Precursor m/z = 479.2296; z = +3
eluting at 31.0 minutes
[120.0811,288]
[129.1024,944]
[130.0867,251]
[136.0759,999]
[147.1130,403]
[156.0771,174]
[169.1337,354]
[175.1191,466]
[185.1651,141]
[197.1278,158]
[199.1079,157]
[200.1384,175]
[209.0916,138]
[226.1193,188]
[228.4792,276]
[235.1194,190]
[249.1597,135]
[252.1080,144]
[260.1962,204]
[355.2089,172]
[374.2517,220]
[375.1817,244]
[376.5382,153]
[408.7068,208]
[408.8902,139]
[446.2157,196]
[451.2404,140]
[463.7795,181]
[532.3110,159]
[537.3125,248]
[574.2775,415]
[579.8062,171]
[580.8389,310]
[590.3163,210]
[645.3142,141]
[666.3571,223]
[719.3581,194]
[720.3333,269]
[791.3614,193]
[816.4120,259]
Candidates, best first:
#1 TGRFEEAAGAAPCR (probable, 90%)
Modified residues: none | Bond coverage: 6 of 13 | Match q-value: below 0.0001 | Protein: Transducin beta-like protein 2 (TBL2, Q9Y4P3) | Neutral mass: 1434.667 Da | Residues whose order the peaks leave open: T1-E6, G9-A10, P12-C13
Assignments: 175.12: y1 | 574.28: y6 | 120.08: imm(F) | 720.33: b6 | 375.18: y3 | 446.22: y4 | 791.36: b7 | 645.31: y7

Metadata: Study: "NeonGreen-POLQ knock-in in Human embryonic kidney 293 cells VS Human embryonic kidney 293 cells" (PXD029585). The origin of the sample is Homo sapiens. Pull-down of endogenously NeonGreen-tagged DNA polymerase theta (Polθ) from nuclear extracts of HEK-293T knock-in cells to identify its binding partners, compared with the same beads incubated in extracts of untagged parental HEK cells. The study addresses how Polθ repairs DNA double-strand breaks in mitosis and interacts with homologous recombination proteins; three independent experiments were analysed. Protein cleavage by trypsin. MS2 spectra: HCD, acquired on Orbitrap Exploris 480.